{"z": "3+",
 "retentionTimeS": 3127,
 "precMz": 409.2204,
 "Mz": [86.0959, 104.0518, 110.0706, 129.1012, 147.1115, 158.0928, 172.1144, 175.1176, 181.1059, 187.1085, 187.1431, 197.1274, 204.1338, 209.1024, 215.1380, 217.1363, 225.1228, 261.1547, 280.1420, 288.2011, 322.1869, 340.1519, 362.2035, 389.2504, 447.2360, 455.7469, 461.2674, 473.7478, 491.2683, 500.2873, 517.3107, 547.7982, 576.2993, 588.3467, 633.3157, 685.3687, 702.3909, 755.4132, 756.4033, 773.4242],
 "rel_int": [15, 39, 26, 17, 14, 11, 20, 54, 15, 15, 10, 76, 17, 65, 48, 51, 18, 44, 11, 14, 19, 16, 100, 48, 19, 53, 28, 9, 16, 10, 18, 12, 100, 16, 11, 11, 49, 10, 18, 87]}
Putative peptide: MLAHANAQTIR (99%)
PTMs: none | Bond coverage: 10 of 10 | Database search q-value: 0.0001 | Observed mass: 1224.639 Da
Peak identities: 86.0959 (immonium L/I), 104.0518 (immonium M), 110.0706 (immonium H), 158.0928 (y(1)-NH3), 175.1176 (y(1)), 187.1431 (int(TI-CO)), 197.1274 (int(TI-H2O)), 209.1024 (int(AH)), 215.1380 (int(TI)), 217.1363 (a(2)), 280.1420 (int(AHA)), 288.2011 (y(2)), 322.1869 (int(LAH)), 389.2504 (y(3)), 447.2360 (y(8)-NH3++), 455.7469 (y(8)++), 491.2683 (y(9)++), 500.2873 (y(4)-NH3), 517.3107 (y(4)), 547.7982 (y(10)++), 588.3467 (y(5)), 685.3687 (y(6)-NH3), 702.3909 (y(6)), 755.4132 (y(7)-H2O), 756.4033 (y(7)-NH3), 773.4242 (y(7))

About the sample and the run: The sample: organism: Saccharomyces cerevisiae. Cleavage enzyme: trypsin. Fragment ions were generated by HCD.